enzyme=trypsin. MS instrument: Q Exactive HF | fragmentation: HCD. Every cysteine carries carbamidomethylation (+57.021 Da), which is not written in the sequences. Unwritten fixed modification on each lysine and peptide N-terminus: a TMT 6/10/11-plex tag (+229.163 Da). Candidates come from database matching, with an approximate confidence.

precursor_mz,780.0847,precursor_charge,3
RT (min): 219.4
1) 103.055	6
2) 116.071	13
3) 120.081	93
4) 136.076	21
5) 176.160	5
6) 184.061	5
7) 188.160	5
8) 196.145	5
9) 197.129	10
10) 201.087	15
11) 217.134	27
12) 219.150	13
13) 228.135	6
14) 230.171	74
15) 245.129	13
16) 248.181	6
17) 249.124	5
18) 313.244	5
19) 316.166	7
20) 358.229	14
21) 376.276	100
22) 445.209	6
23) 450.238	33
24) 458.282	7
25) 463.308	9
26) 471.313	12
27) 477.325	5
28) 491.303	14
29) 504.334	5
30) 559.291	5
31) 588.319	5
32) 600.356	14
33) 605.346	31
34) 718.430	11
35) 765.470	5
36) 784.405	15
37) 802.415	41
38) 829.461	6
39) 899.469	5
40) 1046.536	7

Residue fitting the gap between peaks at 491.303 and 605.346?
Subtraction gives 114.043, which matches the residue mass of asparagine (N) (114.043).

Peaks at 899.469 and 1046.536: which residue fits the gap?
The gap is 147.067, which matches phenylalanine (F), residue mass 147.068.

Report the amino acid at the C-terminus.
Lysine, i.e. K.

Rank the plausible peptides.
QLESDPFAEFVQLNDK (confidence 0.99)

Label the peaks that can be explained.
y1 376.276, immonium F 120.081, cleaved tag 230.171, b5 802.415, y3 605.346, PF-28 internal 217.134, AE internal 201.087, b5-18 784.405, b3 600.356, b1 358.229, y2 491.303, PF internal 245.129, b2 471.313, y4 718.430, PFA internal 316.166, b7 1046.536, VQ internal 228.135, PFAE internal 445.209, y5-17 829.461, y3-17 588.319, b6 899.469

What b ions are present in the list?
b1, b2, b3, b5, b6 and b7.

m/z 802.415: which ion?
Assignment for m/z 802.415: b5, i.e. the first 5 residues (QLESD), charge 1+.

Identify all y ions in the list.
y1, y2, y3 and y4.

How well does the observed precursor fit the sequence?
Since the calculated m/z is 780.0826, the error works out to +2.8 ppm.